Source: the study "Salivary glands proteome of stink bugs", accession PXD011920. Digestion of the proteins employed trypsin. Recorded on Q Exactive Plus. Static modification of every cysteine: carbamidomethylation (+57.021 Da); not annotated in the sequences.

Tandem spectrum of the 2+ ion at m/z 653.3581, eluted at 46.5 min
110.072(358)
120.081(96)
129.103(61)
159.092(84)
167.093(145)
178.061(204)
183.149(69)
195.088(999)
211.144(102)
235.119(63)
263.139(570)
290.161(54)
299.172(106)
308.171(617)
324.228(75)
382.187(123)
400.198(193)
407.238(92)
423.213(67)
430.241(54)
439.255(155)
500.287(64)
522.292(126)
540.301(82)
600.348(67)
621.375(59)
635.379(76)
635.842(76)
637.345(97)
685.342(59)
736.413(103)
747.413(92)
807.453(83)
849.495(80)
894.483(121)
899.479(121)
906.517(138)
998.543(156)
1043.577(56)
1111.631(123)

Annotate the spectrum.
110.07 [Imm-H] | 120.08 [Imm-F] | 159.09 [Imm-W] | 167.09 [a2] | 195.09 [b2] | 235.12 [internal HP] | 263.14 [y2] | 290.16 [b3-H2O] | 308.17 [b3] | 382.19 [y3-H2O] | 400.20 [y3] | 407.24 [b4] | 423.21 [internal WVH] | 500.29 [internal VTLW] | 522.29 [b9^2+] | 621.38 [b6] | 685.34 [y5] | 807.45 [b7] | 899.48 [y7] | 906.52 [b8] | 998.54 [y8] | 1043.58 [b9] | 1111.63 [y9]

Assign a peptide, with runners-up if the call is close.
GHLVTLWVHPF
Certainty: very strong, 99%